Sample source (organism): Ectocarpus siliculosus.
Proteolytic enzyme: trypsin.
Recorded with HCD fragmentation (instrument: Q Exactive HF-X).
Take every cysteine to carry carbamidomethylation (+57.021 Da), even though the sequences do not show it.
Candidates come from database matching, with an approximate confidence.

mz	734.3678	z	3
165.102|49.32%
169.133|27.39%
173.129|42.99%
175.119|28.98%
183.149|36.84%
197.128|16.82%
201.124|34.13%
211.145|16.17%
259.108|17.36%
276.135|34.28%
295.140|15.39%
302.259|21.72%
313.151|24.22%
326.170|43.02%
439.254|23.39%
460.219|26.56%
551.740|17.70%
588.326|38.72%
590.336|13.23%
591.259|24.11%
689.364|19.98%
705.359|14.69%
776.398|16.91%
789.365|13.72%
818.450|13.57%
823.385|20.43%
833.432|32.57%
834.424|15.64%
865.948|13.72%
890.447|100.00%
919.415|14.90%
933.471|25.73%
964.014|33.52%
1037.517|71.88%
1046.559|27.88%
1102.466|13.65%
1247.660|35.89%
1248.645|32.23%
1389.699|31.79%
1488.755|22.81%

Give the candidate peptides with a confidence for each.
SLYPSQFMPIFGGSTGGWLR
Match confidence: 0.99

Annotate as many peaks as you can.
- a2, 173.13
- y1, 175.12
- b2, 201.12
- PSQ-H2O internal, 295.14
- PSQ internal, 313.15
- PSQF internal, 460.22
- y5, 588.33
- PSQFM internal, 591.26
- y6, 689.36
- y19+++, 705.36
- y7, 776.40
- b7, 823.39
- y8, 833.43
- y9, 890.45
- y10, 1037.52
- y12, 1247.66